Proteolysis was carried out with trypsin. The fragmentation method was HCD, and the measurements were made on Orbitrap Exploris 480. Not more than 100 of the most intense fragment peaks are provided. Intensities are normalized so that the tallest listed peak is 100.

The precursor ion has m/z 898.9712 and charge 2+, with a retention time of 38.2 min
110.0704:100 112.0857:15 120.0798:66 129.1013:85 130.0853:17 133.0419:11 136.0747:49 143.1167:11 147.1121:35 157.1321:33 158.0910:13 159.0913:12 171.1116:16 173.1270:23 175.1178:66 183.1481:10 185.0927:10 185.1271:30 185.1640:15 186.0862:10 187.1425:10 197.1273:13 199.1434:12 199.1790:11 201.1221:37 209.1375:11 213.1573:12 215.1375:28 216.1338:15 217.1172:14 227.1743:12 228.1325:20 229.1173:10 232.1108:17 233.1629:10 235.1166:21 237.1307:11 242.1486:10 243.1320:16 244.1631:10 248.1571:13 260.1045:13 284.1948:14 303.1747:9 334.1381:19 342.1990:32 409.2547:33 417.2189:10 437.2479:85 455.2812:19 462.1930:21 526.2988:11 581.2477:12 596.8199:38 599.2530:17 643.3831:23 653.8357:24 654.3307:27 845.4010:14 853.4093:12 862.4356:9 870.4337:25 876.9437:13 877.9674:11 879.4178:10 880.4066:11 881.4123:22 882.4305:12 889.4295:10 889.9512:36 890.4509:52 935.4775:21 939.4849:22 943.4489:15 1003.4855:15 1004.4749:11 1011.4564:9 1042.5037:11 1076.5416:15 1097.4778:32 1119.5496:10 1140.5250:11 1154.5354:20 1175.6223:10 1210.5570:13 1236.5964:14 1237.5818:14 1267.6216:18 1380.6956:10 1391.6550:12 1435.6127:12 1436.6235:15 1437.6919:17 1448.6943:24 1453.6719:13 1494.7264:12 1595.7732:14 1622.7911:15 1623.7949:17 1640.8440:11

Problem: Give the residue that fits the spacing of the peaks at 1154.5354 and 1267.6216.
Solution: Here the gap is 113.0862, a match for leucine or isoleucine (L/I) with its residue mass of 113.0841.

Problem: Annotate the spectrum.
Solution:
112.09 → imm. R-NH3
120.08 → imm. F
136.07 → imm. Y
157.13 → a2
158.09 → y1-NH3
175.12 → y1
185.13 → b2
303.17 → y3
417.22 → y4
596.82 → y10(2+)
643.38 → y6
845.40 → b8-NH3
862.44 → b8
889.95 → parent-H2O(2+)
890.45 → parent-NH3(2+)
935.48 → y8
1154.54 → b10
1267.62 → b11
1380.70 → b12
1448.69 → y13-NH3
1595.77 → y14-NH3
1622.79 → b15
1623.79 → b15 iso1

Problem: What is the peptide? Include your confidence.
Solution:
1) ALFGSETRYELLNAGR, near certain, 99%